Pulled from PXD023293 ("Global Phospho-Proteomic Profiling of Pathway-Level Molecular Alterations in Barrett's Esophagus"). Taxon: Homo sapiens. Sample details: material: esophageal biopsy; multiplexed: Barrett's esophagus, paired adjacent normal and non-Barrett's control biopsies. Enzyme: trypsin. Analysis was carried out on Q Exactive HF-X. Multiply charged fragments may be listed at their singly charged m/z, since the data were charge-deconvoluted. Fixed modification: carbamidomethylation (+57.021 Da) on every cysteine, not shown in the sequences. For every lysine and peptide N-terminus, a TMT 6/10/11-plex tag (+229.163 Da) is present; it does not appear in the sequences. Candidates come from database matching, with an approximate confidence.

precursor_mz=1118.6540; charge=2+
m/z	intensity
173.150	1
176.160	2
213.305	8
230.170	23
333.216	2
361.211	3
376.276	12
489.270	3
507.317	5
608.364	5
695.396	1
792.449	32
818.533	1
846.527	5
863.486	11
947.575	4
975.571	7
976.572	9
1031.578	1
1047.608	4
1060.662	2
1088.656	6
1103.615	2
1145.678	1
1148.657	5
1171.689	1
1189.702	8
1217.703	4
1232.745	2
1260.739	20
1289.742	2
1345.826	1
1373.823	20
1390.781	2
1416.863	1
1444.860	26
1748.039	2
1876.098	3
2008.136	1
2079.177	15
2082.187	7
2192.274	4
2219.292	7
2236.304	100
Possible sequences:
1. MQKEITALAPSTMK, near certain, 99%
PTMs: only the fixed ones | Elemental formula: C90[13C]12H177N20[15N]3O27S2 | Explained intensity: 85% | Bond coverage: 13 of 13 | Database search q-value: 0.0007 | Stretches of unproven order: none
Assigned peaks:
- y1, 376.28
- y2, 507.32
- y3, 608.36
- y4, 695.40
- y5, 792.45
- y6, 863.49
- y7, 976.57
- y8, 1047.61
- y9, 1148.66
- y11, 1390.78
- y12, 1748.04
- y13, 1876.10
- b1, 361.21
- b2, 489.27
- b3, 846.53
- b4, 975.57
- b5, 1088.66
- b6, 1189.70
- b7, 1260.74
- b8, 1373.82
- b9, 1444.86
- b6-H2O, 1171.69
- a1, 333.22
- a3, 818.53
- a4, 947.58
- a5, 1060.66
- a7, 1232.75
- a8, 1345.83
- a9, 1416.86
- p, 2236.30
- intact tag, 230.17